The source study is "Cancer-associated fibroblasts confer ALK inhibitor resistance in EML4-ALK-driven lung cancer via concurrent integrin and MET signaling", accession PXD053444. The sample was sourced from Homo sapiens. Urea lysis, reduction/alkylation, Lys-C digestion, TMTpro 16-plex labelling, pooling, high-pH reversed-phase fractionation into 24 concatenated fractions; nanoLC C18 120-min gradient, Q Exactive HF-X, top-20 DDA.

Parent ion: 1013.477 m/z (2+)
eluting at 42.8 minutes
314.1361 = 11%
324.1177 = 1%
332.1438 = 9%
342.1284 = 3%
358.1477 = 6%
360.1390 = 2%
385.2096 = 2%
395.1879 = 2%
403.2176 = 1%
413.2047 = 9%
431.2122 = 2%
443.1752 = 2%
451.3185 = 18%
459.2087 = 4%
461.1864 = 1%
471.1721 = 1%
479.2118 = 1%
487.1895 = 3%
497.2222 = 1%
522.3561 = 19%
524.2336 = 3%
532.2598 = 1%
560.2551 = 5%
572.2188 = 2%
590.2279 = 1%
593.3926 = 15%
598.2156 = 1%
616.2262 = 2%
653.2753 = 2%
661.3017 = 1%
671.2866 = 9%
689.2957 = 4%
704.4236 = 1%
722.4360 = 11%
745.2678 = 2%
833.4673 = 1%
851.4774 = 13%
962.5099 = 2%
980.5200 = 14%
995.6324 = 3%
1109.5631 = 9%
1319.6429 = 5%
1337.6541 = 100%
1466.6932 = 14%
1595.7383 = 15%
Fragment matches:
- 451.32: y1+ +K[TMTpro]
- 522.36: y2+ +A
- 593.39: y3+ +A
- 722.44: y4+ +E
- 851.48: y5+ +E
- 980.52: y6+ +E
- 1109.56: y7+ +E
- 1337.65: y9+ +PM
- 1466.69: y10+ +E
- 1595.74: y11+ +E
- 332.14: b3+ +TET
- 431.21: b4+ +V
- 560.26: b5+ +E
- 689.30: b6+ +E
- 704.42: y4-H2O+
- 833.47: y5-H2O+
- 962.51: y6-H2O+
- 1319.64: y9-H2O+
- 314.14: b3-H2O+
- 413.20: b4-H2O+
- 671.29: b6-H2O+
- 403.22: a4+
- 532.26: a5+
- 661.30: a6+
- 459.21: internal-ETVE
- 616.23: internal-PMEEE
- 745.27: internal-PMEEEE
Top candidate: TETVEEPMEEEEAAK[TMTpro]
Match confidence: very strong, 99%
Modified residues: a TMTpro tag on K15
Elemental formula: C78[13C]7H137N17[15N]2O35S
Explained intensity: 89%
Protein match: Endoplasmin (HSP90B1, P14625)
Protein positions: 286-300
Species: Homo sapiens
Precursor neutral mass: 2024.939 Da
Order not fixed by the main ion series: T1-T3, P7-M8